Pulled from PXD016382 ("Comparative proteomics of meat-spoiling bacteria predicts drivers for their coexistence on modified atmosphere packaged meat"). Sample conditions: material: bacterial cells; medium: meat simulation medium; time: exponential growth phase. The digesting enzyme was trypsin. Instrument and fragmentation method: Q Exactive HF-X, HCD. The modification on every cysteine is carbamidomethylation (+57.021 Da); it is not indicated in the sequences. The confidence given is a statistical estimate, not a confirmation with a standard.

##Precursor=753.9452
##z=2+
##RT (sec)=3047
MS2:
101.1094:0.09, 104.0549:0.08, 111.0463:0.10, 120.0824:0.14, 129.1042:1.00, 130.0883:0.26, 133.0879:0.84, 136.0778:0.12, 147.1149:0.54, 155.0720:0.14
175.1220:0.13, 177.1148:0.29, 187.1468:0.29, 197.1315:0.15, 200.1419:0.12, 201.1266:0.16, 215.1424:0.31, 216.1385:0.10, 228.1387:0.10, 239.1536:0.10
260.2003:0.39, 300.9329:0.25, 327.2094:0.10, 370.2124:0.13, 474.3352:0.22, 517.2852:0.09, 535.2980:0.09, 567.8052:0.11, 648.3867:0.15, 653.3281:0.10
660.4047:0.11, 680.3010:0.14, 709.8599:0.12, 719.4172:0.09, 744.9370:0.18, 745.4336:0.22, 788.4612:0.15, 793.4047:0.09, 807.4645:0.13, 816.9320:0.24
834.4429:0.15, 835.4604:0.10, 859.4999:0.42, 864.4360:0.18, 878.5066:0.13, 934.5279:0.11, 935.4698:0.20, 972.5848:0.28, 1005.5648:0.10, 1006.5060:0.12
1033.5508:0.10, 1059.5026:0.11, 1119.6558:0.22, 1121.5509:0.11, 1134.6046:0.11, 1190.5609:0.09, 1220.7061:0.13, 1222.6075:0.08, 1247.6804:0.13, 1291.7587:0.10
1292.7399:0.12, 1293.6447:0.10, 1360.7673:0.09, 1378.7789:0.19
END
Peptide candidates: {"KSATFLAQADTLLK": 0.90}
Monoisotopic mass: 1505.8453 Da
Share of listed intensity explained: 49%
Cleavages seen: 12 of 13
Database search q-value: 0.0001
Protein match: Gamma-glutamyl phosphate reductase (proA, A0A7Z8D065)
Protein's organism: Carnobacterium divergens
Neutral mass: 1505.876 Da
Order not fixed by the main ion series: A9-D10
Peaks accounted for:
147.1149: y1
260.2003: y2
474.3352: y4
660.4047: y6
788.4612: y7
859.4999: y8
972.5848: y9
1119.6558: y10
1220.7061: y11
1378.7789: y13
216.1385: b2
535.2980: b5
648.3867: b6
719.4172: b7
1033.5508: b10
1134.6046: b11
567.8052: b11++
1247.6804: b12
1360.7673: b13
129.1042: y1-H2O
130.0883: y1-NH3
370.2124: b4-H2O
517.2852: b5-H2O
101.1094: a1
744.9370: p-H2O++
745.4336: p-NH3++
120.0824: imm F